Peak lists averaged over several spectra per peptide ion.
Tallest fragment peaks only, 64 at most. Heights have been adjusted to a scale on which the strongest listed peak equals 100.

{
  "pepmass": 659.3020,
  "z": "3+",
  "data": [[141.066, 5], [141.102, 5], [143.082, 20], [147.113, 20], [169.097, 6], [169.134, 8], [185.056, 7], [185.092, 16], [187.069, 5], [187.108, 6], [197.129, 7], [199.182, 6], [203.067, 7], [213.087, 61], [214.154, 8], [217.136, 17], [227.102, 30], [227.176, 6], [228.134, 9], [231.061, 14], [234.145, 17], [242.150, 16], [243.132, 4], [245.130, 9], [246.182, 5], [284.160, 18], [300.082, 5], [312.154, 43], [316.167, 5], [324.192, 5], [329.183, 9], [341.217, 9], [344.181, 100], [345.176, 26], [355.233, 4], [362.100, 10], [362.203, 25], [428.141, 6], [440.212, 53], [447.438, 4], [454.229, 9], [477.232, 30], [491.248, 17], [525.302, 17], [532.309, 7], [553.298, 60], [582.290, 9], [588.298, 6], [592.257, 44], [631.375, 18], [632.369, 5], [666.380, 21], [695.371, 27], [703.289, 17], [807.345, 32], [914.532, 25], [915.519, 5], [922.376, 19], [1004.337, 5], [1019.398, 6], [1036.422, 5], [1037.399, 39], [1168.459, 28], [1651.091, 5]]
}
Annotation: y1 +K = 147.113, y2 +S = 234.145, y3 +Q = 362.203, y4 +D = 477.232, y5 +N[Deamidated] = 592.257, y7 +SQ = 807.345, y8 +D = 922.376, y9 +N[Deamidated] = 1037.399, y10 +M = 1168.459, b2 +AA = 143.082, b5 +PDV = 454.229, b6 +Q = 582.290, b7 +L = 695.371, y3-NH3 = 345.176, y6-NH3 = 703.289, y9-H2O = 1019.398, internal AP-CO = 141.102, internal AP = 169.097, internal DS-H2O = 185.056, internal PD-CO = 185.092, internal LL-CO = 199.182, internal DS = 203.067, internal PD = 213.087, internal QL-CO = 214.154, internal LM-CO = 217.136, internal LL = 227.176, internal VQ = 228.134, internal N[Deamidated]D = 231.061, internal QL = 242.150, internal LM = 245.130, internal PDV = 312.154, internal VQL = 341.217, internal QLL = 355.233, internal MN[Deamidated]D = 362.100, internal PDVQ = 440.212, internal PDVQL = 553.298, internal PDVQLL = 666.380
Top candidate: AAPDVQLLMN[Deamidated]DSQN[Deamidated]DQSK, 0.99
Chemical formula: C80H130N22O34S
Monoisotopic mass: 1974.8841 Da
Backbone bonds with an ion: 13 of 17

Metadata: Sample origin: Escherichia coli. Fragmentation: HCD.